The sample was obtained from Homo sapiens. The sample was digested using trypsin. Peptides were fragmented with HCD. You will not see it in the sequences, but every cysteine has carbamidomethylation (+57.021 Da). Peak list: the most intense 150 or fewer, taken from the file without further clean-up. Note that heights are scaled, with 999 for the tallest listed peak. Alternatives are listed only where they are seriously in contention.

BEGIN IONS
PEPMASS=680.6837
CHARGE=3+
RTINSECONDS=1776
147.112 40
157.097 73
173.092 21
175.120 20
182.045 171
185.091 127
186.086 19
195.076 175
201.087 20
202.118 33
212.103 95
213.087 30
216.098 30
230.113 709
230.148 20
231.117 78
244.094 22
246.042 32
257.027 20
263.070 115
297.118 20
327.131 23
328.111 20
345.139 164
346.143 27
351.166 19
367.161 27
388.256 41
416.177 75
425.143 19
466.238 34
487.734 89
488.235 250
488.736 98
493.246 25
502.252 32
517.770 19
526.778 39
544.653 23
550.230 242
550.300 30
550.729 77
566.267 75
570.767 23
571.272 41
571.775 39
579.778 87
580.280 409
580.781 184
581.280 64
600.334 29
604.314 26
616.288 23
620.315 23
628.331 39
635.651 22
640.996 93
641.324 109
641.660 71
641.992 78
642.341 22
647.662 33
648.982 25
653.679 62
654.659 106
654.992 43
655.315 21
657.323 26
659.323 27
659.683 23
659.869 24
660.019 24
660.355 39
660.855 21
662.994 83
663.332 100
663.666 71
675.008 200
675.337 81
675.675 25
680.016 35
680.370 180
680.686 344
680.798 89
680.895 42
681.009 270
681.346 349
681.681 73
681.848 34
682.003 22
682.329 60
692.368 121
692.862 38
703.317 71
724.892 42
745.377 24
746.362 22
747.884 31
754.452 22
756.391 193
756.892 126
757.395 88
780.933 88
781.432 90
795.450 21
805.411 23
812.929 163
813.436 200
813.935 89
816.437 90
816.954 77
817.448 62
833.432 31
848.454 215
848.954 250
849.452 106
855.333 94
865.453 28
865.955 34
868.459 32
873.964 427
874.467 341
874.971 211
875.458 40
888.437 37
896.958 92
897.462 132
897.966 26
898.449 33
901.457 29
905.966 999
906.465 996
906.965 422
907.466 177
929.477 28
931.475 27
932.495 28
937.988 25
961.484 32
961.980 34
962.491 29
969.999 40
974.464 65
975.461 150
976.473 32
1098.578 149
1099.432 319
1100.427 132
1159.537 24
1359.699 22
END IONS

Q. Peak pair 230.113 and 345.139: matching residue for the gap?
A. Subtraction gives 115.026, which matches the residue mass of aspartate (D) (115.027).

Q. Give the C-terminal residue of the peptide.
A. K = lysine.

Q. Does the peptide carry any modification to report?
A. Yes (oxidation on M17).

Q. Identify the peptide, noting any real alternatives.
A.
1. TQDALQQRPSVLHNTGM[Oxidation]K, 99%

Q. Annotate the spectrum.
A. y1 (147.112) | y3 (351.166) | y5 (566.267) | y6 (703.317) | y11++ (628.331) | y12++ (692.368) | y13++ (756.391) | y14++ (812.929) | y15++ (848.454) | y16++ (905.966) | y17++ (969.999) | b2 (230.113) | b3 (345.139) | b4 (416.177) | b6 (657.323) | y2-CH4SO (230.148) | y8-H2O (897.462) | y8-NH3 (898.449) | y9-NH3++ (493.246) | y13-NH3++ (747.884) | y14-CH4SO++ (780.933) | y16-CH4SO++ (873.964) | y16-H2O++ (896.958) | y17-NH3++ (961.484) | b2-H2O (212.103) | b2-NH3 (213.087) | b3-H2O (327.131) | b3-NH3 (328.111) | b11-NH3++ (604.314) | b12-H2O++ (660.355) | a2 (202.118) | prec-NH3+++ (675.008) | prec+++ (680.686) | internal PS-CO (157.097) | internal PS (185.091) | internal NT (216.098) | internal QD (244.094) | internal LHNT (466.238) | b2 isotope (231.117) | b3 isotope (346.143) | b12-H2O++ isotope (660.855) | prec-NH3+++ isotope (675.337) | prec-NH3+++ 2nd isotope (675.675) | y13++ isotope (756.892) | y13++ 2nd isotope (757.395) | y14-CH4SO++ isotope (781.432) | y14++ isotope (813.436) | y14++ 2nd isotope (813.935) | y15++ isotope (848.954) | y15++ 2nd isotope (849.452) | y16-CH4SO++ isotope (874.467) | y16-CH4SO++ 2nd isotope (874.971) | y16++ isotope (906.465) | y16++ 2nd isotope (906.965) | y16++ 3rd isotope (907.466) | y17-NH3++ isotope (961.980)

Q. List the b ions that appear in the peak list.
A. b2, b3, b4 and b6.